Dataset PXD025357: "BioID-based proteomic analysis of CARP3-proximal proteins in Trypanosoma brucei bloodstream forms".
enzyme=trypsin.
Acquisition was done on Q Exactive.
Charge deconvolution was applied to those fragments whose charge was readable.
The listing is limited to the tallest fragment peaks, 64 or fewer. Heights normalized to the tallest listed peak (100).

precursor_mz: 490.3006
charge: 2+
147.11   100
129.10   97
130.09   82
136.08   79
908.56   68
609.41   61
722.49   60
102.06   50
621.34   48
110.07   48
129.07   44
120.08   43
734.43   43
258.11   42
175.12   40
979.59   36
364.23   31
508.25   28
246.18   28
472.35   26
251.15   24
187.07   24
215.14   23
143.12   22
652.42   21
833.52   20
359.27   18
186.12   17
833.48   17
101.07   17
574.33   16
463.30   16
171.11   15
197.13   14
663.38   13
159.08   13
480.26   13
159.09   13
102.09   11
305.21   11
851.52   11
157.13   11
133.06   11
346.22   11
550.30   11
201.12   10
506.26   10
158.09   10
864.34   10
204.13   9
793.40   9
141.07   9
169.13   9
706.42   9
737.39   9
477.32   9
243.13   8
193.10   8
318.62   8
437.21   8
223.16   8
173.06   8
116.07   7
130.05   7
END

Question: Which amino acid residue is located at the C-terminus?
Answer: Lysine, symbol K.

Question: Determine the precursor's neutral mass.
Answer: 978.587 Da, which is the difference m/z − 1.00728 multiplied by 2.

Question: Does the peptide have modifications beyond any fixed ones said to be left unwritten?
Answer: None.

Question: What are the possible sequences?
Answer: AGELHLLVK
Posterior probability: 0.99

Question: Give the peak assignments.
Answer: 101.07 a2; 102.06 E immonium; 110.07 H immonium; 129.07 b2; 129.10 y1-H2O; 130.09 y1-NH3; 147.11 y1; 159.08 GE-CO internal; 187.07 GE internal; 215.14 EL-CO internal; 223.16 LH-CO internal; 243.13 EL internal; 246.18 y2; 251.15 LH internal; 258.11 b3; 305.21 y5++; 359.27 y3; 364.23 LHL internal; 437.21 GELH internal; 463.30 HLLV internal; 472.35 y4; 477.32 LHLL internal; 480.26 a5; 508.25 b5; 609.41 y5; 621.34 b6; 722.49 y6; 734.43 b7; 833.48 b8; 833.52 y7-H2O; 908.56 y8; 979.59 precursor

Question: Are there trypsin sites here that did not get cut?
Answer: Count: 0.